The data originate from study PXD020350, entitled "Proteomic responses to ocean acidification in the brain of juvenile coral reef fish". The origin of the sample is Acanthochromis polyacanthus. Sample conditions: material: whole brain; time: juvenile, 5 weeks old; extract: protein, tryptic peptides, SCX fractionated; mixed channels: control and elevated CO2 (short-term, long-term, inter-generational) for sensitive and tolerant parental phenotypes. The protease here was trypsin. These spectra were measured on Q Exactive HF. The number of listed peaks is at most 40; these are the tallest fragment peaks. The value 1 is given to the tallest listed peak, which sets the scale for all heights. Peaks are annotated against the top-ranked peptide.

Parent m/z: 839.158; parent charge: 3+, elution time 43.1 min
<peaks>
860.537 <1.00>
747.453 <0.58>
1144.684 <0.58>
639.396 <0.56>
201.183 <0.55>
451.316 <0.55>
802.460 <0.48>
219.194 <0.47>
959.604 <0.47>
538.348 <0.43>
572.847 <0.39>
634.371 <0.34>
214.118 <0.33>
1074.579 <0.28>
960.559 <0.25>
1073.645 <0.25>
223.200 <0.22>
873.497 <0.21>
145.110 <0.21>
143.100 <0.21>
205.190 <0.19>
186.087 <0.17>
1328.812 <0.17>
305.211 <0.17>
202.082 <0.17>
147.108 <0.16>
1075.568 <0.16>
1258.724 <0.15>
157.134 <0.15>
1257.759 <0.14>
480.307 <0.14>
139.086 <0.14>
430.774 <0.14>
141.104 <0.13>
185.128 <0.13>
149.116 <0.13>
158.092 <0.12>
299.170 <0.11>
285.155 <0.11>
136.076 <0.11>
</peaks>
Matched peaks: 451.316 = y(1) +K(itraq8); 538.348 = y(2) +S; 639.396 = y(3) +T; 802.460 = y(4) +Y; 873.497 = y(5) +A; 1074.579 = y(7) +NS; 634.371 = b(3) +(itraq8)-TLD; 747.453 = b(4) +L; 860.537 = b(5) +L; 959.604 = b(6) +V; 1073.645 = b(7) +N; 1144.684 = b(8) +A; 1257.759 = b(9) +I; 1328.812 = b(10) +A; 157.134 = internal AI-CO; 158.092 = internal NA-CO; 185.128 = internal AI; 186.087 = internal NA; 202.082 = internal NS; 214.118 = internal VN; 285.155 = internal VNA; 299.170 = internal NAI; 136.076 = immonium Y; 305.211 = cleaved tag
Sequence: (itraq8)-TLDLLVNAIAINSAYTSK(itraq8), probability 99%
Monoisotopic mass: 2514.4519 Da; Explained intensity: 68%; Bonds covered: 14 of 17; Observed mass: 2514.452 Da; Order not shown by the fragments: T1-D3, N12-S13